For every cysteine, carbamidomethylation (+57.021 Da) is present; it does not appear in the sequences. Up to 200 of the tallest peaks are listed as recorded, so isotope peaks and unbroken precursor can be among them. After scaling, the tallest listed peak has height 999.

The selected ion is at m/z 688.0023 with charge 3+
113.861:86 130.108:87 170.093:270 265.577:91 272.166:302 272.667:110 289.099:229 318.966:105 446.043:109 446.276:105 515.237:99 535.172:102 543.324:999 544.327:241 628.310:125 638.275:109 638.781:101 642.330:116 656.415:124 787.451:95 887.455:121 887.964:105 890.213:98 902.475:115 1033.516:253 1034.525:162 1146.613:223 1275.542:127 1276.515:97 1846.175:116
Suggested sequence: [Carbamyl]-NMVDYHLIMDMIPAISR (high)
Calculated monoisotopic mass: 2060.9846 Da | Error: +0.2 ppm | Share of listed intensity explained: 72% | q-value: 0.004 | Species: Homo sapiens
Annotated peaks:
446.276	y4
543.324	y5
272.166	y5²⁺
656.415	y6
787.451	y7
902.475	y8
1033.516	y9
1146.613	y10
887.455	y15²⁺
289.099	b2
515.237	b8²⁺
1275.542	b10
638.275	b10²⁺
272.667	y5²⁺ M+1
544.327	y5 M+1
638.781	b10²⁺ M+1
887.964	y15²⁺ M+1
1034.525	y9 M+1

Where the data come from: The sample under study is from Homo sapiens. Sample conditions: material: cell lysate affinity pull-down. Proteins were subjected to digestion with trypsin. Fragmentation was carried out by HCD, with Q Exactive Plus as the instrument.